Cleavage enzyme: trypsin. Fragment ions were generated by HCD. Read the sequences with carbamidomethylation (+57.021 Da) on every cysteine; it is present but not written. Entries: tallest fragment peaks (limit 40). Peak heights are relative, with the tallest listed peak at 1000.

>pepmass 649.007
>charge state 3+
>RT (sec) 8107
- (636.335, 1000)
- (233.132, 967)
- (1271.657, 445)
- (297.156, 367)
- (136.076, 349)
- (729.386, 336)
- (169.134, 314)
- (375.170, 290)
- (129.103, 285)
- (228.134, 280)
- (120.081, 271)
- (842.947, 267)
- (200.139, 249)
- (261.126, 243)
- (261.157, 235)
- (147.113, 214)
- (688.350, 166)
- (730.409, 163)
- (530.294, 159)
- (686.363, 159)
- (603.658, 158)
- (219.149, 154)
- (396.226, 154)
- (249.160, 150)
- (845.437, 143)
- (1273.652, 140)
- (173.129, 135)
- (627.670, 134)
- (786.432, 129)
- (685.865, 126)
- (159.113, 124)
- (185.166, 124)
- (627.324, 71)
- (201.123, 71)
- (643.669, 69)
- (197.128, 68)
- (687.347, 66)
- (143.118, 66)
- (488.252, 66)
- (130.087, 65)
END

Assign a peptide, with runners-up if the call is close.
{"M[Oxidation]INLSVPDTIDERAINK": 0.99}

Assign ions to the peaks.
129.103 is y1-H2O; 130.087 is y1-NH3; 147.113 is y1; 173.129 is LS-CO internal; 197.128 is b2-CH4SO; 200.139 is IN-CO internal; 201.123 is LS internal; 228.134 is IN internal; 233.132 is a2; 261.126 is b2; 261.157 is y2; 375.170 is b3; 488.252 is b4; 530.294 is y9++; 627.324 is y11-H2O++; 627.670 is prec-CH4SO+++; 636.335 is y11++; 685.865 is y12++; 686.363 is y12++ iso1; 729.386 is y13++; 730.409 is y6; 842.947 is b15++; 845.437 is y7; 1271.657 is y11

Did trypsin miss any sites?
Missed after R13; count 1.